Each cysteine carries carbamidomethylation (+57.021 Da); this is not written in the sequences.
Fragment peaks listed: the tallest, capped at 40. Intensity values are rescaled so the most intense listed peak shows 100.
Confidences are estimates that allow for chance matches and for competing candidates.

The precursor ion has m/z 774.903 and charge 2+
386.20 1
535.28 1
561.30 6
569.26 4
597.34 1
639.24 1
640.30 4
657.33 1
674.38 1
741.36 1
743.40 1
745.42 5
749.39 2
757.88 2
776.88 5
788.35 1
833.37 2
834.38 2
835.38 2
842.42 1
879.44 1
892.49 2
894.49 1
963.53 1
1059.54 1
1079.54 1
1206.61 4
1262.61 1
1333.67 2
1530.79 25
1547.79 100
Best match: QK(hib)QDAFALASQQK
Probability: 90%
Modifications: hydroxyisobutyrylation on K2; Calculated monoisotopic mass: 1547.7944 Da; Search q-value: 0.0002; Source protein: 3-ketoacyl-CoA thiolase B, peroxisomal (Acaa1b, Q8VCH0); Position in protein: 197-209; Organism: Mus musculus; Neutral mass: 1547.791 Da; Order taken from the database: Q1-K2, Q3-D4, S10-K13
Ion assignments: {"561.30": "y5", "674.38": "y6", "745.42": "y7", "892.49": "y8", "963.53": "y9", "1206.61": "y11", "657.33": "b5", "1059.54": "b9", "386.20": "y3-NH3", "569.26": "b4-NH3", "640.30": "b5-NH3"}

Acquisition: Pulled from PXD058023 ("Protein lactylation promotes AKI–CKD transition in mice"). Species: Mus musculus. Conditions of this sample: material: kidney. Proteolysis: trypsin. Instrument = timsTOF Pro. Fragments with a clear isotope pattern were recalculated as singly charged ions.